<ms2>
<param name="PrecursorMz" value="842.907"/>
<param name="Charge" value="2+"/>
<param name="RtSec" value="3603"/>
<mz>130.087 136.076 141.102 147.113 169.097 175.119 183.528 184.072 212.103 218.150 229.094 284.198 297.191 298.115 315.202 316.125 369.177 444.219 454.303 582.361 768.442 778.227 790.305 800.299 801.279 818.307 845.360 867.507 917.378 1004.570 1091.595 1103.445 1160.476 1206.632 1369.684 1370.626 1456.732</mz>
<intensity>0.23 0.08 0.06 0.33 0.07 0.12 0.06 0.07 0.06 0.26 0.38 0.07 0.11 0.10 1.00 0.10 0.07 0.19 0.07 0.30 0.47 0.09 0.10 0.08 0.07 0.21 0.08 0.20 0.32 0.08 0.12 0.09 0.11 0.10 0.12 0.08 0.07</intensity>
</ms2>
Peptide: NNSYDSHVWGPLPAK (firm)
PTMs: none | Formula: C76H109N21O23 | Calculated mass: 1683.8005 Da | Bond coverage: 12 of 14 | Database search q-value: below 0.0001 | Organism: Cajanus cajan | Order not fixed by the main ion series: P11-L12
Peak assignments: 147.113 is y1 | 218.150 is y2 | 315.202 is y3 | 582.361 is y6 | 768.442 is y7 | 867.507 is y8 | 1004.570 is y9 | 1091.595 is y10 | 1206.632 is y11 | 1369.684 is y12 | 1456.732 is y13 | 229.094 is b2 | 316.125 is b3 | 818.307 is b7 | 917.378 is b8 | 1103.445 is b9 | 1160.476 is b10 | 1370.626 is b12 | 130.087 is y1-NH3 | 297.191 is y3-H2O | 298.115 is b3-H2O | 800.299 is b7-H2O | 801.279 is b7-NH3 | 141.102 is PA-CO internal | 169.097 is PA internal | 136.076 is imm Y

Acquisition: This one is from Cajanus cajan. Sample conditions: material: leaf. Protein cleavage by trypsin. Spectra were acquired on Q Exactive HF.